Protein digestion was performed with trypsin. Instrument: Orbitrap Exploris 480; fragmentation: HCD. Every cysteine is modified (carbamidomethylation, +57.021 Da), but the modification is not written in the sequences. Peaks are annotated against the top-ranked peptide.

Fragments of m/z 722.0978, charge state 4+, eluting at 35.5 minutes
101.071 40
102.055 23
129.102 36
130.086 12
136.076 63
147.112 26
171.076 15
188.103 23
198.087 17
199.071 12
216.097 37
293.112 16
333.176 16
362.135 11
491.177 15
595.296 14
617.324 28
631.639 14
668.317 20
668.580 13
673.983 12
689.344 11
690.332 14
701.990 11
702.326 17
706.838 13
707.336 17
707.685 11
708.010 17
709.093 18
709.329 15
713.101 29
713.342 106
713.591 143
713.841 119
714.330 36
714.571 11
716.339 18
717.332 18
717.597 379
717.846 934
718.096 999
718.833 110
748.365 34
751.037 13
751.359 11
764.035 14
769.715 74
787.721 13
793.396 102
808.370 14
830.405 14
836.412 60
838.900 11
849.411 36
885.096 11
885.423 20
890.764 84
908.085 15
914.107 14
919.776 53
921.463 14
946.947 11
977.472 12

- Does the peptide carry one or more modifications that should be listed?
  No, there is none to report.

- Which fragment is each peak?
  precursor-NH3++++ M+1 at 718.096, precursor-NH3++++ at 717.846, precursor-H2O++++ at 717.597, b13++ at 718.833, b19+++ at 713.342, y22+++ at 793.396, y24+++ at 890.764, y21+++ at 769.715, immonium Y at 136.076, y23+++ at 836.412, y25+++ at 919.776, a1 at 101.071, b2 at 216.097, y8 at 849.411, y1-H2O at 129.102, y7 at 748.365, y6 at 617.324, y1 at 147.112, a2 at 188.103, immonium E at 102.055, y13-H2O++ at 716.339, b2-H2O at 198.087, internal YE at 293.112, y3 at 333.176, b4-NH3 at 491.177, y17+++ at 631.639, b2-NH3 at 199.071, y1-NH3 at 130.086, y9 at 977.472, b15-NH3++ at 838.900, y17++ at 946.947, b3-NH3 at 362.135

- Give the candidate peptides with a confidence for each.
  QSYEAGQTKGRTEEKTNQTMGNIGEK (confidence 99%)